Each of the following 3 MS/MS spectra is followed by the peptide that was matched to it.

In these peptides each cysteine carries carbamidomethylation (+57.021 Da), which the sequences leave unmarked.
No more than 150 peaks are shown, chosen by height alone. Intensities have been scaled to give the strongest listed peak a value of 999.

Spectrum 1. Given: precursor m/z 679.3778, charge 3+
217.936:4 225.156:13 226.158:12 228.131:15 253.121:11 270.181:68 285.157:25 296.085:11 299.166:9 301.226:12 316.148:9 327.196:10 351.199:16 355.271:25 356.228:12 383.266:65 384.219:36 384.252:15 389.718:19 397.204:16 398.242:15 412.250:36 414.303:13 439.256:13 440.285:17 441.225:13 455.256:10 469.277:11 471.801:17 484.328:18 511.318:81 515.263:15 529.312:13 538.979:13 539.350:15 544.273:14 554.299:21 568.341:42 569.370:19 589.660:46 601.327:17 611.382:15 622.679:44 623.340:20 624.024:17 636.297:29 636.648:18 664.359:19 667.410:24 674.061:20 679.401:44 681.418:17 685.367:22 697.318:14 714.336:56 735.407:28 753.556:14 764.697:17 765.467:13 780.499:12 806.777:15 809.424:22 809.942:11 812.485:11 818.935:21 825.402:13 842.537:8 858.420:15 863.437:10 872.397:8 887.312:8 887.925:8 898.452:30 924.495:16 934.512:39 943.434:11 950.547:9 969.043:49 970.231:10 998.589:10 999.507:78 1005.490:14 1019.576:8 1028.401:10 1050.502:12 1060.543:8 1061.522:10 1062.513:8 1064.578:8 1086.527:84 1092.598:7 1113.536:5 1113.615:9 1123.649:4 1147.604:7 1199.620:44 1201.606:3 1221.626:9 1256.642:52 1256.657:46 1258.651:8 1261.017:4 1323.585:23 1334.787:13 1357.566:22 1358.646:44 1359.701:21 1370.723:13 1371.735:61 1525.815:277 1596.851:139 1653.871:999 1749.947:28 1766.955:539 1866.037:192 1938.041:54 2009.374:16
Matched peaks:
* 441.23 = y3
* 554.30 = y4
* 714.34 = y5
* 898.45 = y7
* 999.51 = y8
* 1086.53 = y9
* 1199.62 = y10
* 1256.64 = y11
* 685.37 = y12++
* 1525.82 = y14
* 1596.85 = y15
* 1653.87 = y16
* 1766.96 = y17
* 589.66 = y17+++
* 1866.04 = y18
* 622.68 = y18+++
* 969.04 = y19++
* 270.18 = b3
* 383.27 = b4
* 440.29 = b5
* 511.32 = b6
* 568.34 = b7
* 667.41 = b8
* 780.50 = b9
* 697.32 = y5-NH3
* 818.94 = y16-NH3++
* 1749.95 = y17-NH3
* 924.50 = y18-H2O++
* 355.27 = a4
* 285.16 = internal GAGV
Ranking:
  VAVIGAGVIGLSTALCIHER (confidence 0.99)

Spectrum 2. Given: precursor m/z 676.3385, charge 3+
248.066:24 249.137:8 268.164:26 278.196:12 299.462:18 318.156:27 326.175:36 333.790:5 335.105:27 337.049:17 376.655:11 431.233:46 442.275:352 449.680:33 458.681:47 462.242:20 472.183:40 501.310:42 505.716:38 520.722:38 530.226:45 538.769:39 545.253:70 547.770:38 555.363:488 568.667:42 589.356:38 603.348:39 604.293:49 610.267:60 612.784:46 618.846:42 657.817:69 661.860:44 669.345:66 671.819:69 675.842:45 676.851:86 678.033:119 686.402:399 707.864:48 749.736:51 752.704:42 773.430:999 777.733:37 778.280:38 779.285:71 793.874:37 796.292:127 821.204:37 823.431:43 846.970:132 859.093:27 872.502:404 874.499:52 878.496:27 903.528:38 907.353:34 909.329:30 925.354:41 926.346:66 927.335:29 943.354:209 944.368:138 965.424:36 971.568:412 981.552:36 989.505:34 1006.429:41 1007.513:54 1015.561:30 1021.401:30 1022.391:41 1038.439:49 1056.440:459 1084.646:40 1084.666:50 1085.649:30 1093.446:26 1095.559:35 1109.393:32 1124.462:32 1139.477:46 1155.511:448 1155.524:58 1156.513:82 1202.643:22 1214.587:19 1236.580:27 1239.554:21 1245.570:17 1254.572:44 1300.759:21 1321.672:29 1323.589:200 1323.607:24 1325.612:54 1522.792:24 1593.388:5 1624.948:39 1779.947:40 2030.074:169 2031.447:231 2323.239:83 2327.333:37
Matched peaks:
* 442.28 = y4
* 555.36 = y5
* 686.40 = y6
* 773.43 = y7
* 872.50 = y8
* 971.57 = y9
* 1084.65 = y10
* 846.97 = y15++
* 1779.95 = y16
* 248.07 = b2
* 335.11 = b3
* 796.29 = b7
* 943.35 = b8
* 1056.44 = b9
* 1155.51 = b10
* 1254.57 = b11
* 1300.76 = y12-H2O
* 778.28 = b7-H2O
* 925.35 = b8-H2O
* 926.35 = b8-NH3
* 1038.44 = b9-H2O
* 1236.58 = b11-H2O
* 1323.61 = b12-H2O
* 268.16 = internal PAV
* 431.23 = internal VSML
* 1085.65 = y10 iso1
* 1156.51 = b10 iso1
Ranking:
  SCSPYNSFIVVSMLPAVR (confidence 0.99)

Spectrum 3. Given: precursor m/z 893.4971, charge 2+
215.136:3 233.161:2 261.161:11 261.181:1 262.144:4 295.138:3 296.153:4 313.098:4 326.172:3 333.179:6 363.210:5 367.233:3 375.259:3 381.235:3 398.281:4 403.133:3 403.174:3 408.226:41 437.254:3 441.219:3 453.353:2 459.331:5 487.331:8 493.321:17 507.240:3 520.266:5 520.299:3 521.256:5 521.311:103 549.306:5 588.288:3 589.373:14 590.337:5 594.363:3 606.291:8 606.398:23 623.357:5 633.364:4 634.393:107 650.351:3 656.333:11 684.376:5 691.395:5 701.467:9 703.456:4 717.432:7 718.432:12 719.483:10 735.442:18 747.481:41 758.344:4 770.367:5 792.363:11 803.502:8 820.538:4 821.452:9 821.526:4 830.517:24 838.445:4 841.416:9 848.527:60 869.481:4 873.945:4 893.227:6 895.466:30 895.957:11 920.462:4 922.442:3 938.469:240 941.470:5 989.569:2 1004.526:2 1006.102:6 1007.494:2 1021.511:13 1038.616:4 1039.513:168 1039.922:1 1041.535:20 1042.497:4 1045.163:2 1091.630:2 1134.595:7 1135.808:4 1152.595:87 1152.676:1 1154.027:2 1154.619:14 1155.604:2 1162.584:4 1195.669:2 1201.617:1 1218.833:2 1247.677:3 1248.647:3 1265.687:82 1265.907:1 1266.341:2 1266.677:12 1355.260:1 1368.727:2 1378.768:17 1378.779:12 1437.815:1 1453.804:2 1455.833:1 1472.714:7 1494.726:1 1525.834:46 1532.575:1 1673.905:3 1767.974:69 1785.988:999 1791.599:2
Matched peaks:
* 262.14 = y2
* 333.18 = y3
* 656.33 = y6
* 770.37 = y7
* 841.42 = y8
* 938.47 = y9
* 1039.51 = y10
* 520.27 = y10++
* 1152.60 = y11
* 1265.69 = y12
* 1378.77 = y13
* 1525.83 = y14
* 261.16 = b2
* 408.23 = b3
* 521.31 = b4
* 634.39 = b5
* 747.48 = b6
* 848.53 = b7
* 1453.80 = b13
* 920.46 = y9-H2O
* 1021.51 = y10-H2O
* 1134.60 = y11-H2O
* 1247.68 = y12-H2O
* 1248.65 = y12-NH3
* 830.52 = b7-H2O
* 233.16 = a2
* 606.40 = a5
* 719.48 = a6
* 1785.99 = precursor
* 487.33 = internal FILL
Ranking:
  LFFILLTPANHSVADK (confidence 0.90)

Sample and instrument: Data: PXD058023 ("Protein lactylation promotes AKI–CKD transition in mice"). Material from Mus musculus was analysed. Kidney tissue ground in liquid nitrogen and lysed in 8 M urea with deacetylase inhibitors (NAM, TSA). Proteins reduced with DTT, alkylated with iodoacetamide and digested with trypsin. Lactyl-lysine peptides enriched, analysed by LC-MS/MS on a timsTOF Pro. Proteins were cut into peptides with trypsin. Recorded on timsTOF Pro. Peaks come from MaxQuant's processed lists, in which most multiply charged fragments are given as 1+.